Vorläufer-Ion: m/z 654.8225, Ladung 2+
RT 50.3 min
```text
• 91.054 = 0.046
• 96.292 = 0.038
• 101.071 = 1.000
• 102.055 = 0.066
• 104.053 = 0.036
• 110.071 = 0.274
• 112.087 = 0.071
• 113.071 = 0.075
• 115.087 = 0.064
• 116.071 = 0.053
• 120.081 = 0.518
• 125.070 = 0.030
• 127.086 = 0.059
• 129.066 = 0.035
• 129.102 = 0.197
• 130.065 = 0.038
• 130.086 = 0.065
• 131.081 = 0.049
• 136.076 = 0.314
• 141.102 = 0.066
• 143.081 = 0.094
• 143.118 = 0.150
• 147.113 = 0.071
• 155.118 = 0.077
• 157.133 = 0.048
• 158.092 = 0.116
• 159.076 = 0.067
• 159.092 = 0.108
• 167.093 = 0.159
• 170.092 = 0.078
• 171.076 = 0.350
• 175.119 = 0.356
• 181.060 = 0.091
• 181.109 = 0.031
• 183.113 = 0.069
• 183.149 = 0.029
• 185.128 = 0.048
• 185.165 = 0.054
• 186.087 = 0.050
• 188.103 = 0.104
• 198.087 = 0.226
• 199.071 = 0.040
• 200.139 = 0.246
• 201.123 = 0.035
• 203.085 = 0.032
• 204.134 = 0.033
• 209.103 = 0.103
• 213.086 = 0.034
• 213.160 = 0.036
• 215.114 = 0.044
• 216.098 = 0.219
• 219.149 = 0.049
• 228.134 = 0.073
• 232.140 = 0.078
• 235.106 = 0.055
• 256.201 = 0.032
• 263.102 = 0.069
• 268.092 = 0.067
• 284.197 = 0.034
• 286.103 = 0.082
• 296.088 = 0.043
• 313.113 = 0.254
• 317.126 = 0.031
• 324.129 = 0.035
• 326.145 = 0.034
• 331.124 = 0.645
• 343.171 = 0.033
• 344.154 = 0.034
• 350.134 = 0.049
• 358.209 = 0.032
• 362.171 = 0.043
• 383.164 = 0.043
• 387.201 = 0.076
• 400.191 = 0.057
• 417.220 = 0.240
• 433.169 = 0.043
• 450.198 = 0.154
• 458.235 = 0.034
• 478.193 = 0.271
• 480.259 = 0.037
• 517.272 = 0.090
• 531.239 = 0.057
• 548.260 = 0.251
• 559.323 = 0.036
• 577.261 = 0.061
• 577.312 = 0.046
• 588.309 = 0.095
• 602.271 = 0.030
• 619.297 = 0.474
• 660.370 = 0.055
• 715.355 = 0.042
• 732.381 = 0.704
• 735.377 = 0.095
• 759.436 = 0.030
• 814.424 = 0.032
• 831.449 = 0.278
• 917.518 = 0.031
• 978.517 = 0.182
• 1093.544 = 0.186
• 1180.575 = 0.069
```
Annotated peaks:
- 101.071: a1
- 732.381: y7
- 331.124: b3
- 120.081: F immonium
- 619.297: y6
- 175.119: y1
- 831.449: y8
- 478.193: b4
- 313.113: b3-H2O
- 548.260: y5
- 417.220: y4
- 198.087: b2-H2O
- 216.098: b2
- 1093.544: y10
- 978.517: y9
- 450.198: a4
- 158.092: y1-NH3
- 188.103: a2
- 232.140: y2
- 112.087: R-NH3 immonium
- 263.102: int(DF)
- 1180.575: y11
- 577.261: b5
- 531.239: y5-NH3
- 400.191: y4-NH3
- 235.106: int(DF-CO)
- 185.165: int(VL-CO)
- 186.087: int(GQ)
- 350.134: int(SDF)
- 185.128: int(LA)
- 157.133: int(LA-CO)
- 215.114: y2-NH3
- 362.171: int(DFV)
- 715.355: y7-NH3
- 104.053: M immonium
- 213.160: int(VL)
- 129.066: b1
- 284.197: int(VLA)
- 343.171: y3-NH3
- 814.424: y8-NH3
- 203.085: int(AM)
- 317.126: int(MGQ)
- 602.271: y6-NH3
Interpretation: (cam)-ASDFVLAMGQGR
Probability: 90%
PTMs: carbamidomethylation on the N-terminus
Error: +0.9 ppm
Explained intensity: 62%
Bond coverage: 10 of 11
Neutral mass: 1307.630 Da
Stretches of unproven order: G9-Q10

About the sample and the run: The sample originates from Escherichia coli. Digestion was done with trypsin. The spectra come from Q Exactive, and fragmentation was by HCD.